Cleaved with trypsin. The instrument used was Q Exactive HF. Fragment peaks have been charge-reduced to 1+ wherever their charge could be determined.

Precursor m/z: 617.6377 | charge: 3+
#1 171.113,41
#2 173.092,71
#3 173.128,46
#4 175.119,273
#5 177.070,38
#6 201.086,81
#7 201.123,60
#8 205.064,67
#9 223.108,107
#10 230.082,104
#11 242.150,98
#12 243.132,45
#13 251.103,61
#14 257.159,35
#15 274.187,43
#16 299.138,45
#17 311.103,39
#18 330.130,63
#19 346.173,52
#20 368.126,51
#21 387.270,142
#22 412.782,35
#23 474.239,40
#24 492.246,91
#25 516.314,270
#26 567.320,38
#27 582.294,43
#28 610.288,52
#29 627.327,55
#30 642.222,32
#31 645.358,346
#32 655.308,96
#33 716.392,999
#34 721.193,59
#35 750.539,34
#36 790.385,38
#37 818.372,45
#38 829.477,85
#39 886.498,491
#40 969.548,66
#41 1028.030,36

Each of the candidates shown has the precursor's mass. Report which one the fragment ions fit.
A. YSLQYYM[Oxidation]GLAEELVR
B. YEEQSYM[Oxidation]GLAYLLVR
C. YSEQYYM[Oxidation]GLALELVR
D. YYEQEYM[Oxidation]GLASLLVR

Answer: A

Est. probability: 0.99
Marked peaks: y6+ = 716.392; y8+ = 886.498; y5+ = 645.358; y1+ = 175.119; y4+ = 516.314; y3+ = 387.270; a2+ = 223.108; internal LQ = 242.150; b5+ = 655.308; b4+ = 492.246; y7+ = 829.477; internal AE = 201.086; internal AE-CO = 173.092; internal M[Oxidation]G = 205.064; internal AEE = 330.130; b2+ = 251.103; internal SL = 201.123; b3-H2O+ = 346.173; internal YM[Oxidation]G = 368.126; internal SL-CO = 173.128; internal EL = 243.132; b6+ = 818.372; y2+ = 274.187; internal GL = 171.113; b4-H2O+ = 474.239; internal M[Oxidation]G-CO = 177.070; y2-NH3+ = 257.159